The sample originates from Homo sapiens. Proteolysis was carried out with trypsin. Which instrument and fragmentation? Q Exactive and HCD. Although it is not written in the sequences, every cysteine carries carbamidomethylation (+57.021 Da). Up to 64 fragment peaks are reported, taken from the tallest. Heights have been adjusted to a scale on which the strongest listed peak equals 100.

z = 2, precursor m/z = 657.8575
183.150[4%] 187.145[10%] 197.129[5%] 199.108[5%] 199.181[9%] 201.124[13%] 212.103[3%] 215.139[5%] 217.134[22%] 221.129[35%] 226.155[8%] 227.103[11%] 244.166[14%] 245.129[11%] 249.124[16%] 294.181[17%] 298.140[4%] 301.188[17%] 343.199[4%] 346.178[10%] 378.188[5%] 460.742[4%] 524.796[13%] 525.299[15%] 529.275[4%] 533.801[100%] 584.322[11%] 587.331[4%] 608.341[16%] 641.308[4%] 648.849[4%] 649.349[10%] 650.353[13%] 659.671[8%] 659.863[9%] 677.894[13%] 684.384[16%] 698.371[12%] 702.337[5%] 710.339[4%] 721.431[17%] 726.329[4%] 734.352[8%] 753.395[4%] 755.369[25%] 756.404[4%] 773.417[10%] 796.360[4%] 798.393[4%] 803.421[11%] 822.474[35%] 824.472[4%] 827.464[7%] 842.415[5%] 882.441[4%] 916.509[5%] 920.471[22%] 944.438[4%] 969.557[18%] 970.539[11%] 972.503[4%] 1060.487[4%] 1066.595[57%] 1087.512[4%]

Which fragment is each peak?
[(187.15, "internal TL-CO"), (197.13, "internal TL-H2O"), (199.11, "internal TP"), (215.14, "internal TL"), (217.13, "internal PF-CO"), (221.13, "a2"), (245.13, "internal PF"), (249.12, "b2"), (294.18, "y2"), (346.18, "b3"), (524.80, "y9-H2O²⁺"), (525.30, "y9-H2O²⁺ iso1"), (533.80, "y9²⁺"), (584.32, "y10²⁺"), (608.34, "y5"), (648.85, "p-H2O²⁺"), (649.35, "p-NH3²⁺"), (721.43, "y6"), (822.47, "y7"), (1066.60, "y9")]

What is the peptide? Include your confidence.
FTPFTLGKEFK
Confidence: very strong, 99%